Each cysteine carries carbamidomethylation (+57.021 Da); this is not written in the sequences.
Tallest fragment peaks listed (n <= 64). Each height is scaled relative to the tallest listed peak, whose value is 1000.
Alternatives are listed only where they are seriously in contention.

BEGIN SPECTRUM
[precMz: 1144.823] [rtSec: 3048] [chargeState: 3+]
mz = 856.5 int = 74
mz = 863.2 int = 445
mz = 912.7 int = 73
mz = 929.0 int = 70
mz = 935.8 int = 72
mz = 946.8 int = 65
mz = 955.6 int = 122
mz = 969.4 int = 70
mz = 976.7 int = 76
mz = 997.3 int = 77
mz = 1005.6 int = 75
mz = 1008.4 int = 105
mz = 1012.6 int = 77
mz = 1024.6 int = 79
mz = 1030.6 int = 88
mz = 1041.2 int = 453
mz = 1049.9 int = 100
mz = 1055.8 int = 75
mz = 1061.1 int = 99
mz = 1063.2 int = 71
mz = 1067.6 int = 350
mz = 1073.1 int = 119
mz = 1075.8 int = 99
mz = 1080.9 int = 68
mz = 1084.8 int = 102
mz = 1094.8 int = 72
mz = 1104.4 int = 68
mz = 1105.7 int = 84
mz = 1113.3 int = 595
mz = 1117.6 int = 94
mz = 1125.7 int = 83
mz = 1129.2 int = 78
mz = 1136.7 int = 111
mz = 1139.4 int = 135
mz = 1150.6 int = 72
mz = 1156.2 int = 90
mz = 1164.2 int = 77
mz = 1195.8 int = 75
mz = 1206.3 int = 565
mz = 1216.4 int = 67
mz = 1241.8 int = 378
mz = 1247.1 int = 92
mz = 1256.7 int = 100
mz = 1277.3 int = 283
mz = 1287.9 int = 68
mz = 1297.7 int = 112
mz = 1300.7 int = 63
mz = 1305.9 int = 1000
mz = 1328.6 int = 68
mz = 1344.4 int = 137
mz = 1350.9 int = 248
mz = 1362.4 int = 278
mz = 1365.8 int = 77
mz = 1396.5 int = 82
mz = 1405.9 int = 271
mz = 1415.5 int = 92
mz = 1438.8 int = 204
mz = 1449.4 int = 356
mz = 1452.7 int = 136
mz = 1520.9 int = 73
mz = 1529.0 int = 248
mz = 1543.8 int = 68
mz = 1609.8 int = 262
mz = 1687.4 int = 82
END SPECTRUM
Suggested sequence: SQCCSSLGAAWGSPCVPCERDPICSKGYSR
Confidence: near certain
Modifications: only the fixed ones | Backbone bonds with an ion: 13 of 29 | Precursor neutral mass: 3431.447 Da
Explained peaks:
- 1067.6: y9
- 863.2: y14++
- 912.7: y15++
- 1041.2: y17++
- 1084.8: y18++
- 1113.3: y19++
- 1206.3: y20++
- 1241.8: y21++
- 1277.3: y22++
- 1305.9: y23++
- 1362.4: y24++
- 1405.9: y25++
- 1449.4: y26++

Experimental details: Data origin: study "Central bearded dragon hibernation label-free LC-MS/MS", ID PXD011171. The analysed material came from Pogona vitticeps. Protease used: trypsin. Source instrument: Orbitrap Fusion Lumos. Fragment masses are of low resolution, good to about 0.5 m/z.